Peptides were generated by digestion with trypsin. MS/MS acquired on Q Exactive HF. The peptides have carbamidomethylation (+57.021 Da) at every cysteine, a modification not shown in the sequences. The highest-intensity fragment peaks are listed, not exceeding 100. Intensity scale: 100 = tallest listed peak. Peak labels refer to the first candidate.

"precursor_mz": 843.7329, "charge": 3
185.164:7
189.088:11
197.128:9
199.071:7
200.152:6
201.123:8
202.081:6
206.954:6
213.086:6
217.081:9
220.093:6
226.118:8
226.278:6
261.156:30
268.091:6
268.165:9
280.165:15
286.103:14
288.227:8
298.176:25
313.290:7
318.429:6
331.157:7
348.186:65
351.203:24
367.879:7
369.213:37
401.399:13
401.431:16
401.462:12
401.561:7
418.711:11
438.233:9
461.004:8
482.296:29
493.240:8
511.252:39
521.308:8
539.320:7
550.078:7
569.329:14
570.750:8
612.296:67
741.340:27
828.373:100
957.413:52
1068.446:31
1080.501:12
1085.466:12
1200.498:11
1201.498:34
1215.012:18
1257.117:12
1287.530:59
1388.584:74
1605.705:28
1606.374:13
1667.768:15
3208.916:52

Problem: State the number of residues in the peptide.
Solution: 24 residues in total.

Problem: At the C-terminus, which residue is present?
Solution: It is lysine (K).

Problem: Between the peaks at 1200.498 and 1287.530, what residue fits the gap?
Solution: The residue mass of serine (S) is 87.032, which matches the gap of 87.032.

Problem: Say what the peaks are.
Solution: y2 261.156; y3 348.186; y4 511.252; y5 612.296; y6 741.340; y7 828.373; y8 957.413; y9 1085.466; y10 1200.498; y11 1287.530; y12 1388.584; b3 268.165; b6 539.320; y3-NH3 331.157; y4-H2O 493.240; y9-NH3 1068.446; b6-H2O 521.308; int. TS 189.088; int. PV 197.128; int. SE-H2O 199.071; int. VT 201.123; int. SN 202.081; int. SE 217.081; int. PVT-H2O 280.165; int. PVT 298.176; int. APVT 369.213; int. PVTAL 482.296; int. PVTALS 569.329

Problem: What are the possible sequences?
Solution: VAPVTALSESSVTSDQESETYSNK, probability 0.98

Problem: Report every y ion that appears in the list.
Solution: y2, y3, y4, y5, y6, y7, y8, y9, y10, y11 and y12.